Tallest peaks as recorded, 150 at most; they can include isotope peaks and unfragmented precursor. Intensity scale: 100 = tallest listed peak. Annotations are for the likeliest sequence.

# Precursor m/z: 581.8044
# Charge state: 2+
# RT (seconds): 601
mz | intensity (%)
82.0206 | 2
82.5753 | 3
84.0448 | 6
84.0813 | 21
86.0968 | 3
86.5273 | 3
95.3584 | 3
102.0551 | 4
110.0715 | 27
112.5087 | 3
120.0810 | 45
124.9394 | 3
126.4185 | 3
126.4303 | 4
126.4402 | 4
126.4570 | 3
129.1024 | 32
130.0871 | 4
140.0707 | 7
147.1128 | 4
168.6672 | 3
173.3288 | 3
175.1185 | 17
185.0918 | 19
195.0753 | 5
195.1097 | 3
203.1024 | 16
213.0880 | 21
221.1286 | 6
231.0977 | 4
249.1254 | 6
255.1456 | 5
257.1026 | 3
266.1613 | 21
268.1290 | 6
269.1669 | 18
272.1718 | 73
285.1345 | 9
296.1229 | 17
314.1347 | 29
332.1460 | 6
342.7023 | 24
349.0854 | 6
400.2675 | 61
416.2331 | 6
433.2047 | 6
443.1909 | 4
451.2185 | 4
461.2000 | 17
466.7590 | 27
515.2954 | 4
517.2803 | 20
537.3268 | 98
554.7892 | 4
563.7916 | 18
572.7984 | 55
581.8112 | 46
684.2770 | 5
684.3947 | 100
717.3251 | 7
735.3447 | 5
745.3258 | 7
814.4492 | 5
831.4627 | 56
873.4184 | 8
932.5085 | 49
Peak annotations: y1 +R = 175.1185 | y2 +P = 272.1718 | y3 +K = 400.2675 | y4 +H = 537.3268 | y4(2+) = 269.1669 | y5 +F = 684.3947 | y5(2+) = 342.7023 | y6 +F = 831.4627 | y6(2+) = 416.2331 | y7 +T = 932.5085 | y7(2+) = 466.7590 | y8(2+) +T = 517.2803 | b2 +ET = 231.0977 | b3 +T = 332.1460 | y2-NH3 = 255.1456 | b2-H2O = 213.0880 | b3-H2O = 314.1347 | b4-H2O = 461.2000 | b6-H2O = 745.3258 | b7-H2O = 873.4184 | a1 = 102.0551 | a2 = 203.1024 | p-H2O(2+) = 572.7984 | internal TF-CO = 221.1286 | internal TF = 249.1254 | internal HK = 266.1613 | internal FH = 285.1345 | Imm-E-H2O = 84.0448 | Imm-K-NH3 = 84.0813 | Imm-H = 110.0715 | Imm-F = 120.0810
Putative peptide: ETTFFHKPR
Confidence: 99%
Alternatives: none
Molecular formula: C54H79N15O14
Mass error: +1.0 ppm
Bonds covered: 8 of 8
Order not shown by the fragments: none

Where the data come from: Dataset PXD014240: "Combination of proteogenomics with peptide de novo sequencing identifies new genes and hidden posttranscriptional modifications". The material is from Sordaria macrospora. Recorded for this sample: strain: R19027 (wild type); genotype: wild type; genome: PRJNA391581; material: mycelium; time: 7 days; medium: BMM liquid medium; method: trypsin digestion, pH 8. The proteins had been digested by trypsin.